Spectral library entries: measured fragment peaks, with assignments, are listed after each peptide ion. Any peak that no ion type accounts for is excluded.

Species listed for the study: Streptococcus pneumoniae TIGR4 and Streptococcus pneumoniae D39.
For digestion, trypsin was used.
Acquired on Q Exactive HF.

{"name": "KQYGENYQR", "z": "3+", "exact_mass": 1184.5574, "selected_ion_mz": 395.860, "mz_values": [87.055,102.055,136.076,158.092,175.119,239.151,240.136,286.152,303.175,466.239,477.240,563.245,580.277,606.272], "intensity_values": [86,227,999,82,616,156,107,302,302,173,114,148,139,78], "label": ["immonium N","immonium E","immonium Y","y1-NH3","y1","b2-H2O","b2-NH3","y2-NH3","y2","y3","b4","y4-NH3","y4","b5"]}
Assignment confidence: almost certain, 99%